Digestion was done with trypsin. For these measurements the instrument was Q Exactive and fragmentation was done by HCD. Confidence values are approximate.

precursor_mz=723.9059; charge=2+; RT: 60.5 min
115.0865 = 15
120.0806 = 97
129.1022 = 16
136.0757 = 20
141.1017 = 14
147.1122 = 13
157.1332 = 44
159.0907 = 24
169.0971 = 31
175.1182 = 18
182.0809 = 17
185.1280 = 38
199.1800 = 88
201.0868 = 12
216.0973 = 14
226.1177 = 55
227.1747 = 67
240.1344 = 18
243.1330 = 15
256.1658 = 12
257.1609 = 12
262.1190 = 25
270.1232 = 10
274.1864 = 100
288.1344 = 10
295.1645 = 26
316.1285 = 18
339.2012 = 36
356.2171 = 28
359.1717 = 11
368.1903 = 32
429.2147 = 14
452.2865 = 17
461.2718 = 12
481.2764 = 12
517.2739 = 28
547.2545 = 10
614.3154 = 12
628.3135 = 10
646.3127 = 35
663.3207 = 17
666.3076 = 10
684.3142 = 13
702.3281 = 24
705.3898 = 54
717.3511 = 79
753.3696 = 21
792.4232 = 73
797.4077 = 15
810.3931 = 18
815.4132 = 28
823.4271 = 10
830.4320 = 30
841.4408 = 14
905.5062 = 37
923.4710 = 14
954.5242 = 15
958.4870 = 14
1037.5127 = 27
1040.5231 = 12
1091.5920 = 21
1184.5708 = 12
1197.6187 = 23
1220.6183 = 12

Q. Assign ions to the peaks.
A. 120.0806 immonium F, 199.1800 a_2, 792.4232 y_7, 227.1747 b_2, 705.3898 y_6, 905.5062 y_8, 356.2171 b_3, 159.0907 immonium W, 1091.5920 y_9, 129.1022 y_1-H2O, 429.2147 LEW internal, 147.1122 y_1, 1220.6183 y_10, 461.2718 y_4, 359.1717 PFN internal

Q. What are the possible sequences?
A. LLEWISPFNTVK
Estimated confidence: 99%

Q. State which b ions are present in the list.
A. b2 and b3.

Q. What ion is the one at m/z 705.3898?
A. It is y_6 at m/z 705.3898: the last 6 residues (PFNTVK), charge 1+.